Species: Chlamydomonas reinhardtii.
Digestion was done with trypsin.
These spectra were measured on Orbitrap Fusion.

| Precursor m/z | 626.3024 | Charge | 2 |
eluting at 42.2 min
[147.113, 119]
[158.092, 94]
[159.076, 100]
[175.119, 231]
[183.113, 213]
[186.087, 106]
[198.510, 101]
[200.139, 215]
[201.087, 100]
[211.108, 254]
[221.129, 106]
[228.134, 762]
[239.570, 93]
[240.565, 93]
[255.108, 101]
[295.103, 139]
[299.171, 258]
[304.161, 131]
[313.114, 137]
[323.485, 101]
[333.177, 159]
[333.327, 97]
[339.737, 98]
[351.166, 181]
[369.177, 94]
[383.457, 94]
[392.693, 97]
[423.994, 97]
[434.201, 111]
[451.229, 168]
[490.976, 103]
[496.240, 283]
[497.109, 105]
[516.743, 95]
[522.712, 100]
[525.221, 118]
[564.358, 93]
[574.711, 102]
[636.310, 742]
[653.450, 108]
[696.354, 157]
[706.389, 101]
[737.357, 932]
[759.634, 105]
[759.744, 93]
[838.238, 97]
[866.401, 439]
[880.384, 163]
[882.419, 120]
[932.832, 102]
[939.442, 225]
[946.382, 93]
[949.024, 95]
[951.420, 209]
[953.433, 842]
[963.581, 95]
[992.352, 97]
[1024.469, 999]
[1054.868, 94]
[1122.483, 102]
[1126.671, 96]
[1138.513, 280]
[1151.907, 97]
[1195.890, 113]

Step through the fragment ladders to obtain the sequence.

Precursor: m/z 626.3024; charge: 2+; neutral mass: 1250.590 Da.

For the y series, read from the C-terminus and start from water plus a proton (19.018):
y1 175.119: +156.101 = R
y2 304.161: +129.042 = E
y3 451.229: +147.068 = F
y5 636.310: +185.081 = a gap consistent with A + N, or G + Q
y6 737.357: +101.047 = T
y7 866.401: +129.044 = E
y8 953.433: +87.032 = S
y9 1024.469: +71.036 = A
y10 1138.513: +114.044 = N
How far from the last y ion to MH+? 113.08 = L/I

b series, read from the N-terminus, beginning at a proton (1.007):
b2 228.134: +227.127 = a gap consistent with A + R, or L/I + N, or Q + V
b3 299.171: +71.037 = A

Putting the steps together: LNASET[185.081]FER. This is not a full sequence. Each L may be isoleucine.

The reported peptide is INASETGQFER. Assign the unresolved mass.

GQ weighs 185.080, for the gap of 185.081.
Calculated mass 1250.589 Da; observed 1250.590 Da.

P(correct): 99%
Identified fragments: y1 at 175.12, y2 at 304.16, y3 at 451.23, y5 at 636.31, y6 at 737.36, y7 at 866.40, y8 at 953.43, y9 at 1024.47, y10 at 1138.51, b2 at 228.13, b3 at 299.17, y1-NH3 at 158.09, y3-NH3 at 434.20, b2-NH3 at 211.11, a2 at 200.14, AS internal at 159.08, NA internal at 186.09